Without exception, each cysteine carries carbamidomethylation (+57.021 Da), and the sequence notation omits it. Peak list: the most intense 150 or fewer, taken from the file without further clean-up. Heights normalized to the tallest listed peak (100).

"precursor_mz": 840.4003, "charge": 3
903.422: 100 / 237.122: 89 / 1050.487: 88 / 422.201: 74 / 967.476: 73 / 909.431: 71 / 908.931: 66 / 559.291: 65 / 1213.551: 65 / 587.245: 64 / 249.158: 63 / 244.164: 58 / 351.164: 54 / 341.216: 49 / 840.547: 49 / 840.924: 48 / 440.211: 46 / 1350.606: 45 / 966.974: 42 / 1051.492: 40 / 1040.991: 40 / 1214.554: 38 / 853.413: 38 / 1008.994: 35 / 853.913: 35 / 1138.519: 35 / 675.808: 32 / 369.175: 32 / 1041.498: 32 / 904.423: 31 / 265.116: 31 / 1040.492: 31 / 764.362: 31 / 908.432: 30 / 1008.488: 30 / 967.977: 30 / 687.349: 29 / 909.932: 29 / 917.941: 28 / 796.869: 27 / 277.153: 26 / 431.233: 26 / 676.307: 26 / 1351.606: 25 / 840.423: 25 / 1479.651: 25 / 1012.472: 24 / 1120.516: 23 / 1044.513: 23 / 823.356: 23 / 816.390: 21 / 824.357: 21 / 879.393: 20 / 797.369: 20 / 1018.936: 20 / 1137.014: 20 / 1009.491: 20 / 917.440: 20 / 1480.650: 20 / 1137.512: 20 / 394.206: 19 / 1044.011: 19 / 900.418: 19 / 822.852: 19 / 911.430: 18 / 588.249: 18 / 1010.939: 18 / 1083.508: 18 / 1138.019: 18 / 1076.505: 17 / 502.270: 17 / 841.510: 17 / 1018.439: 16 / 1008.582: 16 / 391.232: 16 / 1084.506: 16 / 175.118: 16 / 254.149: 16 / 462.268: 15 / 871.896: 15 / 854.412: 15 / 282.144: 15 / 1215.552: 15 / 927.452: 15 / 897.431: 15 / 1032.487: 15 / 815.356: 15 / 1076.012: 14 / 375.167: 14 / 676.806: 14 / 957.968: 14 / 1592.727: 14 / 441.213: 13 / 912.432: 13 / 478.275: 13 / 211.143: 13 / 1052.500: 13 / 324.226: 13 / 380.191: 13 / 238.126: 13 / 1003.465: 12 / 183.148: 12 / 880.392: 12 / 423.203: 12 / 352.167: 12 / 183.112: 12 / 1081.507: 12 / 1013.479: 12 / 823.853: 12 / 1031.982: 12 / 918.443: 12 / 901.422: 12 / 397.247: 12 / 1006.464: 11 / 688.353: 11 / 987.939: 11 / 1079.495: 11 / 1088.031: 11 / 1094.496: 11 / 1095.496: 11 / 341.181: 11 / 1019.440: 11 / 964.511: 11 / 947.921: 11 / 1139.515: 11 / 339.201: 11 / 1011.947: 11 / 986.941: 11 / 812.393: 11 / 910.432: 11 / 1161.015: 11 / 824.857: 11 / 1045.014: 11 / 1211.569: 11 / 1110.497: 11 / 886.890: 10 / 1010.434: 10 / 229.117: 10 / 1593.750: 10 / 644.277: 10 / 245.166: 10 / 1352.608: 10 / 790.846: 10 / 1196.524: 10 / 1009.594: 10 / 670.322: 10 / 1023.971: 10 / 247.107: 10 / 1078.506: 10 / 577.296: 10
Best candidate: (pyro)-QGLSAM(ox)VQLLEHYFSEQGAGQAR (99%)
Modifications: cyclisation to pyroglutamate on the N-terminus and oxidation on M6 | Monoisotopic mass: 2518.1911 Da | Precursor mass error: -4.8 ppm | Bonds covered: 18 of 22 | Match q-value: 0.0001 | Residues whose order the peaks leave open: Q1-L3, G20-A22
Annotation: 175.118 [y(1)], 247.107 [int M(ox)V], 254.149 [a(3)], 265.116 [b(3)-NH3], 282.144 [b(3)], 341.181 [a(4)], 341.216 [int VQL], 351.164 [b(4)-H2O], 352.167 [b(4)-H2O iso1], 369.175 [b(4)], 375.167 [int M(ox)VQ], 380.191 [int LEH], 422.201 [b(5)-H2O], 423.203 [b(5)-H2O iso1], 431.233 [y(4)], 440.211 [b(5)], 441.213 [b(5) iso1], 502.270 [y(5)], 559.291 [y(6)], 587.245 [b(6)], 588.249 [b(6) iso1], 670.322 [y(7)-NH3], 675.808 [y(12) 2+], 676.307 [y(12) 2+ iso1], 676.806 [y(12) 2+ iso2], 687.349 [y(7)], 688.353 [y(7) iso1], 796.869 [y(14) 2+], 797.369 [y(14) 2+ iso1], 816.390 [y(8)], 853.413 [y(15) 2+], 853.913 [y(15) 2+ iso1], 854.412 [y(15) 2+ iso2], 903.422 [y(9)], 904.423 [y(9) iso1], 908.432 [y(16)-H2O 2+], 908.931 [y(16)-NH3 2+], 909.431 [y(16)-NH3 2+ iso1], 909.932 [y(16)-NH3 2+ iso2], 910.432 [y(16)-NH3 2+ iso3], 917.440 [y(16) 2+], 917.941 [y(16) 2+ iso1], 918.443 [y(16) 2+ iso2], 927.452 [b(9)], 957.968 [y(17)-H2O 2+], 966.974 [y(17) 2+], 967.476 [y(17) 2+ iso1], 967.977 [y(17) 2+ iso2], 1008.488 [y(18)-CH4SO 2+], 1008.994 [y(18)-CH4SO 2+ iso1], 1009.491 [y(18)-CH4SO 2+ iso2], 1040.492 [y(18) 2+], 1040.991 [y(18) 2+ iso1], 1041.498 [y(18) 2+ iso2], 1044.011 [y(19)-CH4SO 2+], 1044.513 [y(19)-CH4SO 2+ iso1], 1045.014 [y(19)-CH4SO 2+ iso2], 1050.487 [y(10)], 1051.492 [y(10) iso1], 1052.500 [y(10) iso2], 1076.012 [y(19) 2+], 1076.505 [y(19) 2+ iso1], 1196.524 [y(11)-NH3], 1213.551 [y(11)], 1214.554 [y(11) iso1], 1215.552 [y(11) iso2], 1350.606 [y(12)], 1351.606 [y(12) iso1], 1352.608 [y(12) iso2], 1479.651 [y(13)], 1480.650 [y(13) iso1], 1592.727 [y(14)]

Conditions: The proteins were cleaved with trypsin. The peptide ions were fragmented by HCD; the mass spectrometer was Orbitrap Fusion Lumos.